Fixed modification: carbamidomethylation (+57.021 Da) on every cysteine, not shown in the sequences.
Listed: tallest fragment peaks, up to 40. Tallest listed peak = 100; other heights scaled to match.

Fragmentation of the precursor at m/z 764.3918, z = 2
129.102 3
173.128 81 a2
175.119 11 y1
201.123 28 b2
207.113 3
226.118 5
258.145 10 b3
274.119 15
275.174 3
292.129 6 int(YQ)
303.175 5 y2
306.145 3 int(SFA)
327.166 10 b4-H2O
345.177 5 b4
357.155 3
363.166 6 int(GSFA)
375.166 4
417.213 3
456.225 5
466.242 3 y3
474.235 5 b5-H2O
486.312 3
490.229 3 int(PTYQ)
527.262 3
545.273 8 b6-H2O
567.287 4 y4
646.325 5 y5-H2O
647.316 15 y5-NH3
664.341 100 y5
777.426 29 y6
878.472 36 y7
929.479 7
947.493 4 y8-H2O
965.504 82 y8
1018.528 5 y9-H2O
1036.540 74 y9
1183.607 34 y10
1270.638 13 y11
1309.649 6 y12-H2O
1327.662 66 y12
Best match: TVGSFASTLPTYQR (0.99)
Calculated mass: 1526.7729 Da
Precursor mass error: -2.5 ppm
From protein: Protein EFR3 homolog B (EFR3B, Q9Y2G0)
Residues: 381-394
Neutral mass: 1526.769 Da
Order taken from the database: T1-V2

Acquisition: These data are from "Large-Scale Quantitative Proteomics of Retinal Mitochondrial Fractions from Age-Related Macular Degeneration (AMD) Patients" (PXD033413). Sample from Homo sapiens. Proteolytic enzyme: trypsin. Recorded on Orbitrap Fusion Lumos.